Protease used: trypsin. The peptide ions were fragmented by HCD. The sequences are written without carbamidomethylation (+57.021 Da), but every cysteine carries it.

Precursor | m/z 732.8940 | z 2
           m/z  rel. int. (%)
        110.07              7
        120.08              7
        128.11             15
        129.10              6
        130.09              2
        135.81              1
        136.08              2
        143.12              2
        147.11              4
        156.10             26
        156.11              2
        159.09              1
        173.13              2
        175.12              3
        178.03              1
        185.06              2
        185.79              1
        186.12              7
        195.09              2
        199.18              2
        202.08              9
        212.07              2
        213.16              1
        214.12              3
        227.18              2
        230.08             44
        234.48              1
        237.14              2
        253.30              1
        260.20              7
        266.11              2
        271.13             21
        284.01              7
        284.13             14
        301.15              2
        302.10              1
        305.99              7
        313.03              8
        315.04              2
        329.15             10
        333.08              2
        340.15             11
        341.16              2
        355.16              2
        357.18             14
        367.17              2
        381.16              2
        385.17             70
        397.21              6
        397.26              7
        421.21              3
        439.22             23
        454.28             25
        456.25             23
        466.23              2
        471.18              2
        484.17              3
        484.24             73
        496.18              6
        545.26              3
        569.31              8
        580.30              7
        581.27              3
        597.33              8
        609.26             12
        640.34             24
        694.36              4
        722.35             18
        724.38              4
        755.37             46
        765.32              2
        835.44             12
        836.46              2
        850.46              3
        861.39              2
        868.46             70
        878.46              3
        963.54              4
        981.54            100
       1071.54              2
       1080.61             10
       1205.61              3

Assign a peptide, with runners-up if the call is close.
(+42.01)-LDNVLLDADGHIK (prob. 99%)

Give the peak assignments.
981.54 (y9), 484.24 (b4), 385.17 (b3), 868.46 (y8), 755.37 (y7), 230.08 (int(DN)), 156.10 (b1), 454.28 (y4), 640.34 (y6), 456.25 (a4), 271.13 (b2), 128.11 (a1), 357.18 (a3), 1080.61 (y10), 329.15 (int(DNV)), 202.08 (int(DN-CO)), 597.33 (b5), 569.31 (y5), 186.12 (int(NV-CO)), 397.26 (y3), 110.07 (H immonium), 260.20 (y2), 580.30 (b5-NH3), 129.10 (y1-H2O), 147.11 (y1), 963.54 (y9-H2O), 724.38 (p-NH3 2+), 214.12 (int(NV)), 466.23 (b4-H2O), 195.09 (int(GH)), 130.09 (y1-NH3), 367.17 (b3-H2O), 227.18 (int(LL)), 381.16 (int(ADGH)), 199.18 (int(LL-CO)), 302.10 (int(DAD)), 213.16 (int(VL))

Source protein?
Protein kinase C zeta type (PRKCZ, Q05513), residues 379 to 391.

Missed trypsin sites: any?
Zero.

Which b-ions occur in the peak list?
b1, b2, b3, b4 and b5.

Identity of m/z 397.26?
m/z 397.26 is identified as y3, representing the last 3 residues (HIK), charge 1+.